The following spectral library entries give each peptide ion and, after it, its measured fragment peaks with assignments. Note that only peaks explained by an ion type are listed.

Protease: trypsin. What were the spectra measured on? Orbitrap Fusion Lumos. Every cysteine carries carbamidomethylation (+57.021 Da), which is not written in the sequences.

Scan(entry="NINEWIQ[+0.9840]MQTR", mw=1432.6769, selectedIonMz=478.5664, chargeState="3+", peakList={158.092: (4, "y1-NH3"), 175.119: (13, "y1"), 200.139: (23, "a2"), 216.097: (3, "int NE-CO"), 226.082: (3, "int NE-H2O"), 228.134: (13, "b2"), 230.113: (2, "int QT"), 243.133: (2, "int IQ[+0.9840]"), 244.092: (14, "int NE"), 259.140: (4, "y2-NH3"), 276.166: (13, "y2"), 325.153: (2, "b3-NH3"), 342.177: (7, "b3"), 357.177: (3, "int INE"), 387.199: (10, "y3-NH3"), 404.225: (22, "y3"), 412.162: (3, "int NEW-H2O"), 430.172: (13, "int NEW"), 454.194: (4, "b4-NH3"), 471.220: (19, "b4"), 518.239: (3, "y4-NH3"), 535.265: (54, "y4"), 629.300: (6, "a5"), 640.272: (5, "b5-NH3"), 646.297: (26, "y5-H2O"), 657.299: (9, "b5"), 664.308: (100, "y5"), 777.391: (22, "y6"), 963.470: (6, "y7")})
Probability correct: 99%

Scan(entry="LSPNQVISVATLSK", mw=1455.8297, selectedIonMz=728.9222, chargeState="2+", peakList={129.102: (6, "y1-H2O"), 145.097: (4, "int AT-CO"), 147.113: (6, "y1"), 173.092: (14, "int AT"), 173.128: (8, "a2"), 200.139: (5, "int QV-CO"), 201.123: (6, "b2"), 212.103: (39, "int PN"), 228.135: (5, "int QV"), 234.145: (22, "y2"), 243.109: (10, "int NQ"), 286.176: (21, "int ATL"), 340.162: (51, "int PNQ"), 347.229: (13, "y3"), 359.193: (4, "int SVAT"), 394.209: (11, "b4-H2O"), 427.195: (6, "int SPNQ"), 439.230: (28, "int PNQV"), 448.277: (19, "y4"), 519.314: (26, "y5"), 552.314: (7, "int PNQVI"), 618.382: (15, "y6"), 639.346: (6, "b6"), 705.414: (68, "y7"), 800.488: (7, "y8-H2O"), 818.497: (100, "y8"), 917.567: (54, "y9"), 1027.618: (9, "y10-H2O"), 1028.597: (14, "y10-NH3"), 1045.624: (35, "y10"), 1142.641: (5, "y11-NH3"), 1159.667: (28, "y11"), 1239.696: (10, "y12-NH3"), 1256.717: (42, "y12")})
Probability correct: 99%

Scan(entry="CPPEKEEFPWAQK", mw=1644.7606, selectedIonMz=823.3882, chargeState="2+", peakList={147.112: (31, "y1"), 199.107: (12, "int PE-CO"), 227.102: (14, "int PE"), 230.095: (45, "a2"), 256.144: (21, "int PW-CO"), 257.160: (28, "y2-H2O"), 258.090: (20, "b2"), 258.144: (46, "y2-NH3"), 275.170: (20, "y2"), 284.138: (36, "int PW"), 346.207: (34, "y3"), 355.143: (14, "b3"), 452.249: (19, "int PPEK"), 483.232: (22, "int PWAQ"), 502.243: (13, "int FPWA"), 532.286: (11, "y4"), 612.306: (14, "y5-NH3"), 613.281: (14, "int PEKEE"), 629.339: (87, "y5"), 743.364: (26, "y12++"), 759.389: (30, "y6-NH3"), 760.349: (37, "int PEKEEF"), 776.402: (27, "y6"), 870.361: (14, "b7"), 1000.413: (14, "b8-NH3"), 1017.432: (28, "b8"), 1034.485: (33, "y8"), 1162.576: (19, "y9"), 1371.631: (16, "y11-NH3"), 1388.677: (100, "y11")})
Probability correct: 99%